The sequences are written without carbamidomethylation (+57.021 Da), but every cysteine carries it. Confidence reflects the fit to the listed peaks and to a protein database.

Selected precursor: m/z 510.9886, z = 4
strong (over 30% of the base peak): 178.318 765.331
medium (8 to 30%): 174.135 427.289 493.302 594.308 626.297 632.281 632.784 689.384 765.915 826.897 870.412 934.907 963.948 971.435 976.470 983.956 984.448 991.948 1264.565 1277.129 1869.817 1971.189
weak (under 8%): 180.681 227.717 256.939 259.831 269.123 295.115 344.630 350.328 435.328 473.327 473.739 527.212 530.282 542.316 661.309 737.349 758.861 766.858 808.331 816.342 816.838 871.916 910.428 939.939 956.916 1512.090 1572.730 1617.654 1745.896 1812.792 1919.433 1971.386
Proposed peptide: RRPDFCPLQCPAHSHY [0.99]
Mods: only the fixed ones | Elemental formula: C88H129N29O24S2 | Mass error: +2.3 ppm | Share of listed intensity explained: 31% | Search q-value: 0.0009 | Protein's organism: Homo sapiens | Precursor neutral mass: 2039.925 Da | Stretches of unproven order: R2-P3, C6-P7, C10-A12
Peaks accounted for: 816.342 -> y13^2, 527.212 -> z4, 808.331 -> z13^2, 934.907 -> z15^2, 174.135 -> c1, 427.289 -> c3, 542.316 -> c4, 689.384 -> c5, 473.739 -> c7^2, 530.282 -> c8^2, 594.308 -> c9^2, 826.897 -> c13^2, 870.412 -> c14^2, 626.297 -> c15^3, 1869.817 -> z15+H, 816.838 -> y13^2 13C

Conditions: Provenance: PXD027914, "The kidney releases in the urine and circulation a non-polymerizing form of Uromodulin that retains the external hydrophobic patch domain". The biological material was derived from Homo sapiens. Sample conditions: method: Orbitrap Fusion Lumos, chymotrypsin digest, EThcD. For digestion, chymotrypsin was used. Fragmentation | EThcD.